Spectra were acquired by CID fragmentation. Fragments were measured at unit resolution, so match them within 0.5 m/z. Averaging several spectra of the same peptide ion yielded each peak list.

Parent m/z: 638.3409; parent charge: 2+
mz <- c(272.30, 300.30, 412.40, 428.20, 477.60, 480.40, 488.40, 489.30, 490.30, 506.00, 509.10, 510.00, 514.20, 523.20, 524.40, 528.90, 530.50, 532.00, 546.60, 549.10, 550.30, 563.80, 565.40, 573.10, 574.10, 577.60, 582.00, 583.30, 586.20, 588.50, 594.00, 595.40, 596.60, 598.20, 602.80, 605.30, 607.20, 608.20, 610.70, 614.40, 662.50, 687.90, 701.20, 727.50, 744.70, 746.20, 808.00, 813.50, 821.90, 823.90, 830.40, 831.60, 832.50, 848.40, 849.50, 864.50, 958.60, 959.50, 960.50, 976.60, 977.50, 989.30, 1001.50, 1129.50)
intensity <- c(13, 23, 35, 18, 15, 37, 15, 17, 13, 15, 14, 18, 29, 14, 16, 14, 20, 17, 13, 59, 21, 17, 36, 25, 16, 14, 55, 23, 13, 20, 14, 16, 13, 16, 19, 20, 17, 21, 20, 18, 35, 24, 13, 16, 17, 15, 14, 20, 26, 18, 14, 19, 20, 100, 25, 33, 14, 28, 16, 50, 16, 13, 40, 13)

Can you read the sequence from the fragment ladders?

With a charge of 2+, the precursor at m/z 638.3409 amounts to 1274.667 Da as a neutral molecule.

From the C-terminus, the y series, with water plus one proton (19.018) as its origin:
y ion 412.40: +393.38 = an unresolved gap
y ion 549.10: +136.70 = H
y ion 662.50: +113.40 = L/I
y ion 848.40: +185.90 = W
y ion 976.60: +128.20 = K/Q
Gap between the last y ion and the whole peptide (MH+): 299.07 = tentatively L/I + W, order unknown

b series, read from the N-terminus, starting from a proton (1.007):
b2 300.30: +299.29 = tentatively L/I + W, order unknown
b3 428.20: +127.90 = K/Q
b4 614.40: +186.20 = W
b5 727.50: +113.10 = L/I
b6 864.50: +137.00 = H
b7 1001.50: +137.00 = H
b8 1129.50: +128.00 = K/Q
Step from the last b ion to MH+ less water: 128.16 = K/Q

Reading, N- to C-terminus: <gap 299.29>(K/Q)WLHH(K/Q)(K/Q) (unresolved stretches are given as masses). Each L may be isoleucine.

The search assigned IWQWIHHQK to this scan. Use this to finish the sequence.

299.29: IW, 299.163 by calculation
Peptide mass: 1274.667 Da (calculated).

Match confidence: near certain
Peaks accounted for: 848.40 y6, 549.10 y4, 582.00 y8(2+), 976.60 y7, 1001.50 b7, 565.40 b8(2+), 662.50 y5, 412.40 y3, 864.50 b6, 959.50 y7-NH3, 849.50 y6+i, 300.30 b2, 614.40 b4, 428.20 b3, 727.50 b5, 960.50 y7-NH3+i, 977.50 y7+i, 1129.50 b8, 272.30 a2